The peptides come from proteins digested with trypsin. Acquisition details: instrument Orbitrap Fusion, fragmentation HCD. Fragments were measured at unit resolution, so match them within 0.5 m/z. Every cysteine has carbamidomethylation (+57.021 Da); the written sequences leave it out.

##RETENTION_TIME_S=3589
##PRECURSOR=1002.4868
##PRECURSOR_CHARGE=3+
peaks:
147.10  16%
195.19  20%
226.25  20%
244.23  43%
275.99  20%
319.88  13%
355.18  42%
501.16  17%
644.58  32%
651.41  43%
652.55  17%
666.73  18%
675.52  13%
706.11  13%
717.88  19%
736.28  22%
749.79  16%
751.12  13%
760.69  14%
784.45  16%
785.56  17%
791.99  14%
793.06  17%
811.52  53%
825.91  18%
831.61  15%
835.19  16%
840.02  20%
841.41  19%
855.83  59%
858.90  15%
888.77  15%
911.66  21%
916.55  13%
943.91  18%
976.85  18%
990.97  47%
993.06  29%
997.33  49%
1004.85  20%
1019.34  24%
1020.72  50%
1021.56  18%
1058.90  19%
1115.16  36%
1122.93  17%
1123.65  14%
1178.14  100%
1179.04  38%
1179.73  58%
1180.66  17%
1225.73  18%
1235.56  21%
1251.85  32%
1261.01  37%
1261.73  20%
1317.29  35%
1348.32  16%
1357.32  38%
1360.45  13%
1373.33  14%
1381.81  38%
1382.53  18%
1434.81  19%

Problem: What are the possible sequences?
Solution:
1. HGVEIDYRPVHTYTMSNDIQYIEPK (0.99)

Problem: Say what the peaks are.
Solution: 147.10 -> y1 | 195.19 -> b2 | 226.25 -> y2-H2O | 244.23 -> y2 | 651.41 -> b6 | 706.11 -> b18 3+ | 784.45 -> b13 2+ | 825.91 -> b14-H2O 2+ | 835.19 -> b14 2+ | 911.66 -> y15-H2O 2+ | 943.91 -> b16 2+ | 1058.90 -> b18 2+ | 1115.16 -> b19 2+ | 1178.14 -> y19 2+ | 1235.56 -> y20 2+ | 1251.85 -> b21-H2O 2+ | 1261.01 -> b21 2+ | 1317.29 -> b22 2+ | 1381.81 -> b23 2+ | 1434.81 -> y24 2+

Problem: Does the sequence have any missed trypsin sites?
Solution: Zero.